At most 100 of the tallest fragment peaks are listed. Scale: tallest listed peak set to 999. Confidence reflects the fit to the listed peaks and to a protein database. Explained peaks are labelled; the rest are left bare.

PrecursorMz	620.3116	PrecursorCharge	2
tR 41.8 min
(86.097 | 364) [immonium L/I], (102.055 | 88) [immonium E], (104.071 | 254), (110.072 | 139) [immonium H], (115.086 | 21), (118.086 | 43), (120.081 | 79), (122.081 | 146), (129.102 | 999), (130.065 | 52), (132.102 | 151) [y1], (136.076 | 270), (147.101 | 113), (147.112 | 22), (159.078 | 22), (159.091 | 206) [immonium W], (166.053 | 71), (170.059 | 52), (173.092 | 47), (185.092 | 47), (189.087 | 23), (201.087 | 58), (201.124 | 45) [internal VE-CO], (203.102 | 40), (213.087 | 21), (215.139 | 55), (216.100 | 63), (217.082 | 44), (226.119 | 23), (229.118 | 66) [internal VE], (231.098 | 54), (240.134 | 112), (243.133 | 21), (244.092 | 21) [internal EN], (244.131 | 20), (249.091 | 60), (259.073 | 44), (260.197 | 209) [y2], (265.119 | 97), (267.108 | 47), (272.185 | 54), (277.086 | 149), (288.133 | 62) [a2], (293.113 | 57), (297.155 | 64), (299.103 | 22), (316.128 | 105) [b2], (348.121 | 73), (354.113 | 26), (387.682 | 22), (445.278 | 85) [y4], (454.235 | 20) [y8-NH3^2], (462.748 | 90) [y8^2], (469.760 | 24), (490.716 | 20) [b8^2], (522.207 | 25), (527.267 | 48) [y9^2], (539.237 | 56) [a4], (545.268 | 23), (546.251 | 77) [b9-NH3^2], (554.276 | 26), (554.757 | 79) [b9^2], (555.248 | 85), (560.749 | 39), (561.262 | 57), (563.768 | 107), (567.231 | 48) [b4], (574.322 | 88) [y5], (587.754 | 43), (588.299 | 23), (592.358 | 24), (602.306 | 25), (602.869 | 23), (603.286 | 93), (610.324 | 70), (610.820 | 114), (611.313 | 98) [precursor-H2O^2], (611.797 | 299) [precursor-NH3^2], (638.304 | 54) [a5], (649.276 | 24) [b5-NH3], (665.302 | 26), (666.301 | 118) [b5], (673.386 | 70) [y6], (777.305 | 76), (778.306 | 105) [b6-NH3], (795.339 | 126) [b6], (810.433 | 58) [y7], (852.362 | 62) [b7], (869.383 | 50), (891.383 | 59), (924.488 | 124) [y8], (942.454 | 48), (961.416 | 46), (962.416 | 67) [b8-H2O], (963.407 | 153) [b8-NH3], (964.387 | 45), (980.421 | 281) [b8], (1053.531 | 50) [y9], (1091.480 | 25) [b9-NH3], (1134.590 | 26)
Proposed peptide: WENHVEGQKL
Confidence: 0.99
Chemical formula: C55H82N16O17
Calculated monoisotopic mass: 1238.6044 Da
Explained intensity: 45%
Bond coverage: 9 of 9
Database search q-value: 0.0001
Protein: Cytoplasmic dynein 1 heavy chain 1 (DYNC1H1, Q14204)
Protein positions: 673-682
Organism: Homo sapiens
Residues the ladder does not order: none

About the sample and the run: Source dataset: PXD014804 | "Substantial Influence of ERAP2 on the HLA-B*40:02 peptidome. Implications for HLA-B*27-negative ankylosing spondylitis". The biological material was derived from Homo sapiens. Experimental condition: strain: HMy2.C1R transfected with HLA-B*40:02; material: B lymphoblastoid cells; extract: HLA class I-bound peptides (W6/32 immunoaffinity, acid elution). No protease was used to prepare these peptides. Recorded with HCD fragmentation (instrument: Q Exactive).